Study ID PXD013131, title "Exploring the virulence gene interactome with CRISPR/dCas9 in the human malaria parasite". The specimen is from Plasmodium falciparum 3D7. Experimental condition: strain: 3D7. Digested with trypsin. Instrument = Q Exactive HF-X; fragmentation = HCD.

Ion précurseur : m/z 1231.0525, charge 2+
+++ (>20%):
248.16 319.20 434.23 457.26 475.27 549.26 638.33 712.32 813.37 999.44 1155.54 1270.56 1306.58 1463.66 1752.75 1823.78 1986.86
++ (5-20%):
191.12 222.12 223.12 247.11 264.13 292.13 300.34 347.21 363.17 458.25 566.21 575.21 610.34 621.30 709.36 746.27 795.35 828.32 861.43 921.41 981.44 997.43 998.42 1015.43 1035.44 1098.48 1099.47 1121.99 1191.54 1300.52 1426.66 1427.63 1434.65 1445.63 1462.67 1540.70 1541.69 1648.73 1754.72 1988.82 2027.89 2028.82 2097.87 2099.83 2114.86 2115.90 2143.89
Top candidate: AFKQYAN[Ammonia-loss]DNGVDGVWTYDDATK
How sure: 70%
Could also be: none
Neutral mass: 2460.090 Da
Peak labels: {"248.16": "y2+", "319.20": "y3+", "434.23": "y4+", "549.26": "y5+", "712.32": "y6+", "813.37": "y7+", "999.44": "y8+", "1155.54": "y10+", "1270.56": "y11+", "1426.66": "y13+", "1540.70": "y14+", "1752.75": "y16+", "1823.78": "y17+", "1986.86": "y18+", "2114.86": "y19+", "1121.99": "y20++", "347.21": "b3+", "475.27": "b4+", "638.33": "b5+", "709.36": "b6+", "921.41": "b8+", "1035.44": "b9+", "1191.54": "b11+", "1306.58": "b12+", "1462.67": "b14+", "1648.73": "b15+", "2027.89": "b18+", "795.35": "y7-H2O+", "981.44": "y8-H2O+", "2097.87": "y19-NH3+", "457.26": "b4-H2O+", "458.25": "b4-NH3+", "621.30": "b5-NH3+", "1445.63": "b14-NH3+", "1098.48": "b20-H2O++", "191.12": "a2+", "610.34": "a5+", "264.13": "internal QY-CO", "292.13": "internal QY", "363.17": "internal QYA"}